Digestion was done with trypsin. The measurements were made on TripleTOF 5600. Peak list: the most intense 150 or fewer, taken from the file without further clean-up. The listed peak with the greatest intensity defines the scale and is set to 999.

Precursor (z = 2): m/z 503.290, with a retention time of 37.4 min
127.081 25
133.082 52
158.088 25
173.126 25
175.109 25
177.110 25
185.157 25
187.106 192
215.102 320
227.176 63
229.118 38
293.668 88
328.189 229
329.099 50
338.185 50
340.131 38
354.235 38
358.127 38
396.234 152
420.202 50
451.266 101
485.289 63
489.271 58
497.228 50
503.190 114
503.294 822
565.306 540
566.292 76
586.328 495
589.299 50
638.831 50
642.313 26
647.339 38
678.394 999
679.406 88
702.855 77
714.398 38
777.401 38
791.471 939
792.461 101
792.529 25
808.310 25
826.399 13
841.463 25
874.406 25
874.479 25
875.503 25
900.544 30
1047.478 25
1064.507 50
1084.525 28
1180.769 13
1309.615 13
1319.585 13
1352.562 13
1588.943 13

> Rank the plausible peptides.
DVILNIYR
Match confidence: 0.99
Close rivals: none

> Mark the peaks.
338.185 y2
451.266 y3
565.306 y4
678.394 y5
791.471 y6
396.234 y6 2+
215.102 b2
328.189 b3
158.088 y1-NH3
187.106 a2
503.294 parent 2+
227.176 internal-IL
679.406 y5 M+1
792.461 y6 M+1

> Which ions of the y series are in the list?
y2, y3, y4, y5 and y6.

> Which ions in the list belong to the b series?
b2 and b3.

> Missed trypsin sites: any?
No site was missed.

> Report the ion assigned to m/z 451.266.
Identity of m/z 451.266: y3 - the last 3 residues (IYR), charge 1+.